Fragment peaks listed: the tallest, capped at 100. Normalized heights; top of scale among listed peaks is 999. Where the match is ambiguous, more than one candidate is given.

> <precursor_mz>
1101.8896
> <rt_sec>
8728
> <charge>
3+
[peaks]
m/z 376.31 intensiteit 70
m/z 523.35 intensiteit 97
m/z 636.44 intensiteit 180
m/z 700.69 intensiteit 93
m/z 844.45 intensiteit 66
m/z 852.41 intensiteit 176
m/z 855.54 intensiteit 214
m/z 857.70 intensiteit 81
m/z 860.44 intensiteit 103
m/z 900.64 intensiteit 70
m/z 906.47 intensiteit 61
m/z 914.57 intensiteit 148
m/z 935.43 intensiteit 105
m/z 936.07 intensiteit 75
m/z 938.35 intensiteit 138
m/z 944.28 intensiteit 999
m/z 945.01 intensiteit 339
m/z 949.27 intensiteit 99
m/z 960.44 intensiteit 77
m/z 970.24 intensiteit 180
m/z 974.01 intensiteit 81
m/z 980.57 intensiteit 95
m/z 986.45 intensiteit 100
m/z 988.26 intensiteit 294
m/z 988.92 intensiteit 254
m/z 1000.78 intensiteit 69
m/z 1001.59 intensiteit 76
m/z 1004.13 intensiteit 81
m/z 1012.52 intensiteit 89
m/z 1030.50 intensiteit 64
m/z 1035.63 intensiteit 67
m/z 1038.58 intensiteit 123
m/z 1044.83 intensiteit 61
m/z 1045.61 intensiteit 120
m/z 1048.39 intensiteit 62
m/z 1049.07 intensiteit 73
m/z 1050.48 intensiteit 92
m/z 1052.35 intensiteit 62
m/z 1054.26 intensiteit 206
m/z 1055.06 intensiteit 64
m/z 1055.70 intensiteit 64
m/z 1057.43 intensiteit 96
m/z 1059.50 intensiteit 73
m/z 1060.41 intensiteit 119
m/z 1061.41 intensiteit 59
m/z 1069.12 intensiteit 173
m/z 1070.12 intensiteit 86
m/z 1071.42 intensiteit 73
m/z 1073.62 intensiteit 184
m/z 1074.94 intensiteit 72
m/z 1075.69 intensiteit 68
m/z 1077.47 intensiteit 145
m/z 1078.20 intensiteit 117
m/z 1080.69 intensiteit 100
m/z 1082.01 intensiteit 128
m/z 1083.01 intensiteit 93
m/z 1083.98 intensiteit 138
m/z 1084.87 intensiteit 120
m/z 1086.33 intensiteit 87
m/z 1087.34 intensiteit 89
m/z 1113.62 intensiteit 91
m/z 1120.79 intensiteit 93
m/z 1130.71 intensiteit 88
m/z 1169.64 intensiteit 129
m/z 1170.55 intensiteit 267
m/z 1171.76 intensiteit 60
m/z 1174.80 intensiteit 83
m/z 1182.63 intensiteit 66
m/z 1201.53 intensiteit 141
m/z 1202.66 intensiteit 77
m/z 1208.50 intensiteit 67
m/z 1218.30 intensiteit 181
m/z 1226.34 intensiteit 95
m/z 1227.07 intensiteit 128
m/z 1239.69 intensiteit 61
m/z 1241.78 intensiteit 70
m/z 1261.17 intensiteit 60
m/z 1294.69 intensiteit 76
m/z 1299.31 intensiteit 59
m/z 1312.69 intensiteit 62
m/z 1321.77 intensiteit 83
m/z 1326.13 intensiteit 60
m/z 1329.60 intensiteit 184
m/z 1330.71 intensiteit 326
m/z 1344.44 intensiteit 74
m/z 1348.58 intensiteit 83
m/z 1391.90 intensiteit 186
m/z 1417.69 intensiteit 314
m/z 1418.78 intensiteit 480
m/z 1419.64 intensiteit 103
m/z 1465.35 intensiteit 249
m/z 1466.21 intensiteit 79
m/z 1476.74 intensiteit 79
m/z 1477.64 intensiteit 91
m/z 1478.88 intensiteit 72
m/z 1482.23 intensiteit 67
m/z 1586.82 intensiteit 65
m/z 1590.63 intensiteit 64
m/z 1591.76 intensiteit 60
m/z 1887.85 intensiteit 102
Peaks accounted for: y1 +K[TMT6plex] 376.31; y2 +F 523.35; y3 +L 636.44; y5 +SE 852.41; y8 +GPY 1169.64; y9 +C[Carbamidomethyl] 1329.60; y10 +F 1476.74; y11 +N 1590.63; y14++ +PAQ 944.28; b5 855.54; b7 +FA 1073.62; b8 +Q 1201.53; b10 +SE 1417.69; b13++ +PAQ 857.70; b14++ +N 914.57; b15++ +F 988.26; b19++ 1227.07; y9-NH3 1312.69; b20-H2O++ 1261.17; a7 1045.61; b8 isotope 1202.66; y10 isotope 1477.64; y11 isotope 1591.76
Best hit: [TMT6plex]-HFLLDFAQSEPAQNFC[Carbamidomethyl]GPYSELFK[TMT6plex]
Confidence: 0.99
Alternative assignments: -
Precursor error: -0.2 ppm
Matched intensity: 32%
Bonds covered: 12 of 23
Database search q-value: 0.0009
Protein match: Zinc finger ZZ-type and EF-hand domain-containing protein 1 (ZZEF1, O43149)
Location: 1289-1312
Order not fixed by the main ion series: H1-D5, F6-A7, S9-E10, P11-Q13, G17-Y19, S20-E21

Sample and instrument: Sample origin: Homo sapiens. The protease here was trypsin. The mass spectrometer used was Orbitrap Fusion Lumos, with CID as the fragmentation method. Fragment tolerance: 0.5 m/z.